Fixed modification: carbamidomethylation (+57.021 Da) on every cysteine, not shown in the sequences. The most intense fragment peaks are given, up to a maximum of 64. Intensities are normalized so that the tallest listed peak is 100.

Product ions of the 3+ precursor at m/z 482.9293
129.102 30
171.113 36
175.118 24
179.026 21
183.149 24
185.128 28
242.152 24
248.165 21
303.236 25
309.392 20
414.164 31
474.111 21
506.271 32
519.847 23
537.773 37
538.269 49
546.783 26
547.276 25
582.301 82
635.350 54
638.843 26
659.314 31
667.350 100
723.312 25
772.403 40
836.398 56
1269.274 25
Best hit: LGLAQKLM(ox)DQASR, probability 0.99
Mods: oxidation on M8 | Intensity explained: 68% | Neutral mass: 1445.766 Da | Order not shown by the fragments: Q5-K6, M8-S12
Fragment assignments:
667.350  y12++
582.301  y10++
836.398  y7
635.350  y12-CH4SO++
538.269  y9-NH3++
772.403  y7-CH4SO
537.773  y9-H2O++
171.113  b2
659.314  y6-CH4SO
185.128  int. LA
546.783  y9++
638.843  y11++
723.312  y6
242.152  int. GLA
175.118  y1

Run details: organism=Homo sapiens. Conditions of this sample: strain: HAP1; material: cells; genotype: ADO knockout, transfected with JUNB-FLAG plasmid; health: chronic myelogenous leukemia derived cell line; treatment: non-targeting control siRNA; dose: 25 nM siRNA; medium: IMDM; extract: JUNB-FLAG immunoprecipitation (Flag-Trap), Arg-C digest. Fragment spectra were generated by HCD and measured on Orbitrap Eclipse.